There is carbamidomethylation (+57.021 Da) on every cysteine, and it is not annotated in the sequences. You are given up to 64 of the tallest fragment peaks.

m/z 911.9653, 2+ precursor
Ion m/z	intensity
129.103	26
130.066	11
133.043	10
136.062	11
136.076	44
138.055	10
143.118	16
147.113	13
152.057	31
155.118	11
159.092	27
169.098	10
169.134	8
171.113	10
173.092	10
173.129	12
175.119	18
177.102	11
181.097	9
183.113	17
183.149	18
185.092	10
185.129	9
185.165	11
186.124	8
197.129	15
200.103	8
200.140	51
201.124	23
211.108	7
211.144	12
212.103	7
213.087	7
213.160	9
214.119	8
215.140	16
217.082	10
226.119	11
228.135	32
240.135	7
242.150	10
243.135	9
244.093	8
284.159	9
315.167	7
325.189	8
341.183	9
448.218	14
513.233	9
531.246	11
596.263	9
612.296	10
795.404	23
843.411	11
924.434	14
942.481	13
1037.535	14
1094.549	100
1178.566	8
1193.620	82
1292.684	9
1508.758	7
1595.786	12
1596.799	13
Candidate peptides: {"NLSDTVVGLESFIGSER": "99%"}
Modifications: none
Elemental formula: C78H127N21O29
Error: +2.8 ppm
Intensity explained: 54%
Bond coverage: 10 of 16
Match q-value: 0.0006
Precursor neutral mass: 1821.916 Da
Residues whose order the peaks leave open: N1-L2, D4-T5, S11-I13, G14-E16
Interpreted peaks: 143.118 = int. GL-CO, 171.113 = int. GL, 173.129 = int. LS-CO, 175.119 = y1, 183.113 = int. LS-H2O, 200.140 = a2, 201.124 = int. LS, 211.108 = b2-NH3, 215.140 = int. LE-CO, 217.082 = int. DT, 228.135 = b2, 243.135 = int. LE, 315.167 = b3, 448.218 = y4, 513.233 = b5-H2O, 531.246 = b5, 612.296 = b6-H2O, 795.404 = y7, 924.434 = y8, 1037.535 = y9, 1094.549 = y10, 1193.620 = y11, 1292.684 = y12, 1508.758 = y14, 1595.786 = y15, 1596.799 = y15 iso1

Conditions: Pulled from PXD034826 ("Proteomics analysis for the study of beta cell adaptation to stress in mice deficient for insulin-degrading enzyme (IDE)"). The biological source of the sample is Mus musculus. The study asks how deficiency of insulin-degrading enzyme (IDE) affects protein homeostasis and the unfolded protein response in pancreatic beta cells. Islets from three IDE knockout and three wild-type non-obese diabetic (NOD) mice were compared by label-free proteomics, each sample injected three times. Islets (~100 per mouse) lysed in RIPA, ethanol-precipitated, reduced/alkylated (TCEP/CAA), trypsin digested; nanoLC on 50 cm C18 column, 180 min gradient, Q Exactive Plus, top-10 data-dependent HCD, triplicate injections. Sample details: strain: NOD; material: pancreatic islets. The proteins underwent trypsin digestion. Fragment peaks have been charge-reduced to 1+ wherever their charge could be determined.